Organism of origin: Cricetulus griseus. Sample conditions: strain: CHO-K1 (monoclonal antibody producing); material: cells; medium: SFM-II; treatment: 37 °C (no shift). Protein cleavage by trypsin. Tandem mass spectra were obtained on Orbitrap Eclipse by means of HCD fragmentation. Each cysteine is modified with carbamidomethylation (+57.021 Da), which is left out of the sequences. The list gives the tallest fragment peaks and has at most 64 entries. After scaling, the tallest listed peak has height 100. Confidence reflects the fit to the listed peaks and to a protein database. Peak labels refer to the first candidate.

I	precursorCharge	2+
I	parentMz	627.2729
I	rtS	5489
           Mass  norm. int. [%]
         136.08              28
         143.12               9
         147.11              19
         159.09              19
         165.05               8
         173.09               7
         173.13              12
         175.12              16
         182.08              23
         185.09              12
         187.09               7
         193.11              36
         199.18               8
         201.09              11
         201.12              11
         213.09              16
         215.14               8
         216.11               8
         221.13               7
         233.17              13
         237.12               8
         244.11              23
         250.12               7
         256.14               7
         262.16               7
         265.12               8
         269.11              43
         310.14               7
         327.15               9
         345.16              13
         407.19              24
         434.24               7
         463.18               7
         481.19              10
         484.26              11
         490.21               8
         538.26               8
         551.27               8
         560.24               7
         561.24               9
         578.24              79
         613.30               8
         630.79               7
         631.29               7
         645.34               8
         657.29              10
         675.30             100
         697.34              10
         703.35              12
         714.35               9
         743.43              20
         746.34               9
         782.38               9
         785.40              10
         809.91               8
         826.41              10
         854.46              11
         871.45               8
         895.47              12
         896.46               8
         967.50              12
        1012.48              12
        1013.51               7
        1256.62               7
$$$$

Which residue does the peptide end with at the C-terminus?
The residue is tyrosine (Y).

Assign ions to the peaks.
- 182.08: y1 +Y
- 269.11: y2 +S
- 481.19: y4 +PD
- 578.24: y5 +P
- 675.30: y6 +P
- 746.34: y7 +A
- 244.11: b2 +GW
- 345.16: b3 +T
- 463.18: y4-H2O
- 560.24: y5-H2O
- 657.29: y6-H2O
- 327.15: b3-H2O
- 490.21: b4-H2O
- 561.24: b5-H2O
- 216.11: a2
- 185.09: internal PD-CO
- 213.09: internal PD
- 237.12: internal TY-CO
- 265.12: internal TY
- 310.14: internal PPD
- 407.19: internal PPPD
- 136.08: imm. Y
- 159.09: imm. W

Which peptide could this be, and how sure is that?
- GWTYAPPPDSY (99%)

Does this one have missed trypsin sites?
No missed cleavages.

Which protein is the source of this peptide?
Gag polyprotein (gag, A0A7T1TE35), residues 586 to 596; the same sequence is also encoded elsewhere (other genes: 1).

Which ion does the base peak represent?
At m/z 675.30 the ion is y6, which denotes the last 6 residues (PPPDSY), charge 1+.

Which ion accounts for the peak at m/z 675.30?
The peak at m/z 675.30 belongs to y6, i.e. the last 6 residues (PPPDSY), charge 1+.